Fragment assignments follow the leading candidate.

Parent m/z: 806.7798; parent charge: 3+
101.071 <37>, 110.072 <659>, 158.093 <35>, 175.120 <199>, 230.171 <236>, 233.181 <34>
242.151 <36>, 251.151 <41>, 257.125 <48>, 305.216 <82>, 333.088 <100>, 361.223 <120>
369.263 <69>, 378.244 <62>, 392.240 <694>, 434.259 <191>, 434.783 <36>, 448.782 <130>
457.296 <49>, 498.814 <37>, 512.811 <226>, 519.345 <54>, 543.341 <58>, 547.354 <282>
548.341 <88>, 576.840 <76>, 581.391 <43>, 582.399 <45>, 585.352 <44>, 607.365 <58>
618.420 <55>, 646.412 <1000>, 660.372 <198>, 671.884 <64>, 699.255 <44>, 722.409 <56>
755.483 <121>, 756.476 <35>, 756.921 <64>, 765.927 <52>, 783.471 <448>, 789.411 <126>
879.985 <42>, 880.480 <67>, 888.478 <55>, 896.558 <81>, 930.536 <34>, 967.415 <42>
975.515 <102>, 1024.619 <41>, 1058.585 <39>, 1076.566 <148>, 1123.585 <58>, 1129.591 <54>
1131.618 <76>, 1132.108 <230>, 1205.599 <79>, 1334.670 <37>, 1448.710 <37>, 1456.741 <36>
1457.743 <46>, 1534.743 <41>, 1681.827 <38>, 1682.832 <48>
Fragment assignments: 101.071 -> imm Q, 158.093 -> y1-NH3, 175.120 -> y1, 305.216 -> tag ion, 361.223 -> y3, 369.263 -> b1(2+), 543.341 -> b4(2+), 607.365 -> b5(2+), 660.372 -> y6, 671.884 -> b6(2+), 722.409 -> b7(2+), 756.921 -> b8-H2O(2+), 765.927 -> b8(2+), 789.411 -> y7, 879.985 -> b10(2+), 880.480 -> b10(2+) 13C, 888.478 -> y8, 975.515 -> y9, 1076.566 -> y10, 1205.599 -> y11, 1534.743 -> y14, 1681.827 -> y15, 1682.832 -> y15 13C
Peptide candidates:
#1 (tmtpro)-K(tmtpro)FSNQETSVEIGESVR: 99%
Chemical formula: C92[13C]14H174N24[15N]4O35 | Error: +5.3 ppm | Backbone bonds with an ion: 11 of 15 | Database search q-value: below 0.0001 | Protein: Ribose-phosphate pyrophosphokinase 2 (Prps2, Q9CS42) | Protein positions: 34-49 | Organism: Mus musculus | Observed mass: 2417.318 Da | Order taken from the database: S3-N4, I11-E13, S14-V15

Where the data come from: The sample comes from Mus musculus. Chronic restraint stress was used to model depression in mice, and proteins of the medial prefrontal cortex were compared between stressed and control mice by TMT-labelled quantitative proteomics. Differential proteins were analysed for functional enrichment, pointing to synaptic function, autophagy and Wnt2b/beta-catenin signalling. Conditions of this sample: material: medial prefrontal cortex. Enzymatic digestion was performed using trypsin. Tandem mass spectra were obtained on Orbitrap Fusion Lumos.